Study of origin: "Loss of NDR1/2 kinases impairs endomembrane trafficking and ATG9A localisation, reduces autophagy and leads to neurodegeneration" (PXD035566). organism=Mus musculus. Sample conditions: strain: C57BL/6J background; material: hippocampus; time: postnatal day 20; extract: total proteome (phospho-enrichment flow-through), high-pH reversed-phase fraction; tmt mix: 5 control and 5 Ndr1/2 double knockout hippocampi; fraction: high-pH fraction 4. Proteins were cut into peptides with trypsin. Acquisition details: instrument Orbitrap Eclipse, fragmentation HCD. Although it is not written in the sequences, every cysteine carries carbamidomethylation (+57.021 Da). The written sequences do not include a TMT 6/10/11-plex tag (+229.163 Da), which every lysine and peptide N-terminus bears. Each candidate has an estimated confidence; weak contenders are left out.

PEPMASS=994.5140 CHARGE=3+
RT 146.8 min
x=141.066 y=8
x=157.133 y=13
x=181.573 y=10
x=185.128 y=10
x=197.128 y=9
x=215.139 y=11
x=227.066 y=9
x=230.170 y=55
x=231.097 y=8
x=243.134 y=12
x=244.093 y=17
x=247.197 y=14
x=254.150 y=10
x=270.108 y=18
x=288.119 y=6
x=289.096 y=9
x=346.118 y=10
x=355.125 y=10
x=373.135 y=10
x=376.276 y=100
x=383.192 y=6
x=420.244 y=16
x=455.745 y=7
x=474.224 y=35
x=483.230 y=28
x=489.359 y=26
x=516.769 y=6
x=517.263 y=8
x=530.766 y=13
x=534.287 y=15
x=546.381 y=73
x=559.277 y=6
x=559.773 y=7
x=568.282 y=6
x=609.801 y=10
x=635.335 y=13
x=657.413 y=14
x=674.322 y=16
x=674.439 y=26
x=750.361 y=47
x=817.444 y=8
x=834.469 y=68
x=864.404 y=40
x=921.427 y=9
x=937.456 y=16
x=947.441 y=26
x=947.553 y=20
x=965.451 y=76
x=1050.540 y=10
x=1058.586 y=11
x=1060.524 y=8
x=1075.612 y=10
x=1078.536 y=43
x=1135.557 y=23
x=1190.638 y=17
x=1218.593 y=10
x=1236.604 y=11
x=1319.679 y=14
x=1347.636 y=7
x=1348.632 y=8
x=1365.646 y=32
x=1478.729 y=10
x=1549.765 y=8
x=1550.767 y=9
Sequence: W(kyn)NTDNTLGTEIAIEDQICQGLK
Conf.: probable
Modifications: oxidation to kynurenine on W1 | Elemental formula: C122[13C]8H211N31[15N]2O44S | Error: -0.5 ppm | Matched intensity: 84% | Backbone bonds with an ion: 21 of 21 | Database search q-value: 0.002 | Species: Mus musculus | Observed mass: 2980.520 Da | Order not shown by the fragments: none
Fragment annotation:
157.133: internal IA-CO
185.128: internal IA
197.128: internal TL-H2O
215.139: internal TL
230.170: intact tag
231.097: internal TE
243.134: internal EI
244.093: internal DQ
270.108: internal GTE-H2O
288.119: internal GTE
289.096: internal CQ
346.118: internal CQG
355.125: internal EDQ-H2O
373.135: internal EDQ
376.276: y1
420.244: b1
489.359: y2
517.263: b2-NH3
534.287: b2
546.381: y3
635.335: b3
657.413: y4-NH3
674.439: y4
750.361: b4
817.444: y5-NH3
834.469: y5
864.404: b5
937.456: a6
947.441: b6-H2O
947.553: y6
965.451: b6
1050.540: a7
1058.586: y7-NH3
1060.524: b7-H2O
1075.612: y7
1078.536: b7
1135.557: b8
1190.638: y8
1218.593: b9-H2O
1236.604: b9
1319.679: y9
1347.636: b10-H2O
1348.632: b10-H2O M+1
1365.646: b10
1478.729: b11
1549.765: b12
1550.767: b12 M+1